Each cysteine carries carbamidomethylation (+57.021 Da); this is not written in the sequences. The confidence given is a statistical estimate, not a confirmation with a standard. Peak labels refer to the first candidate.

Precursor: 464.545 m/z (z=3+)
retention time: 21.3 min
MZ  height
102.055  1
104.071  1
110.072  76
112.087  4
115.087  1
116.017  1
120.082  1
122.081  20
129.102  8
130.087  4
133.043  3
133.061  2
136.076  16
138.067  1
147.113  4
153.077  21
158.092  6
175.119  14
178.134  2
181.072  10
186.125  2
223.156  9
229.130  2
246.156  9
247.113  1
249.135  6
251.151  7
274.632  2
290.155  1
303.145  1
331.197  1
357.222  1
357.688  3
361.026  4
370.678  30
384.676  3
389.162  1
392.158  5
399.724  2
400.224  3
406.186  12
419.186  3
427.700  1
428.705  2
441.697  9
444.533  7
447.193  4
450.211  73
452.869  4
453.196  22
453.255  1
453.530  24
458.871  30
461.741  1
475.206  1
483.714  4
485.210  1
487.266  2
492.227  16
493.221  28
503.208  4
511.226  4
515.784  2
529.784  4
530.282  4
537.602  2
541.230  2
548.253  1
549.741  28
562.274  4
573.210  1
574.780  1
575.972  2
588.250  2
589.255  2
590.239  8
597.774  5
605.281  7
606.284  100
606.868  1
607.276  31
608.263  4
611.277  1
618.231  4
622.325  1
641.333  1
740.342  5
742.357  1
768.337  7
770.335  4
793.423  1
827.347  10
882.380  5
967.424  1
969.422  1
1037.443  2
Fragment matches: 175.119 [y1] | 246.156 [y2] | 406.186 [y3] | 493.221 [y4] | 247.113 [y4^2+] | 827.347 [y7] | 492.227 [y8^2+] | 549.741 [y9^2+] | 606.284 [y10^2+] | 181.072 [b1] | 450.211 [b7^2+] | 158.092 [y1-17] | 229.130 [y2-17] | 389.162 [y3-17] | 475.206 [y4-18] | 589.255 [y5-18] | 590.239 [y5-17] | 483.714 [y8-17^2+] | 541.230 [y9-17^2+] | 597.774 [y10-17^2+] | 548.253 [b4-17] | 274.632 [b4-17^2+] | 605.281 [b5-17] | 303.145 [b5-17^2+] | 768.337 [b6-17] | 384.676 [b6-17^2+] | 882.380 [b7-17] | 441.697 [b7-17^2+] | 969.422 [b8-17] | 485.210 [b8-17^2+] | 153.077 [a1] | 458.871 [precursor-17^3+] | 110.072 [immonium H] | 112.087 [immonium R-17] | 133.043 [immonium C(cam)] | 136.076 [immonium Y]
Best candidate: [Carbamyl]-HLDRGYNSCAR
ID confidence: 99%
Alternatives: -
Mods: carbamylation on the N-terminus
Elemental formula: C55H86N22O19S
Calculated mass: 1390.6160 Da
Intensity explained: 65%
Cleavages seen: 8 of 10
Organism: Homo sapiens
Neutral mass: 1390.613 Da
Order not shown by the fragments: G5-N7

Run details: Sample origin: Homo sapiens. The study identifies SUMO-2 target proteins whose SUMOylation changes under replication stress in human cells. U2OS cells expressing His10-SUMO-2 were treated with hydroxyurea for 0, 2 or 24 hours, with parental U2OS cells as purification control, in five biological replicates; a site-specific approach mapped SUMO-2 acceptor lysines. Proteolysis: trypsin. Method used for fragmentation: HCD.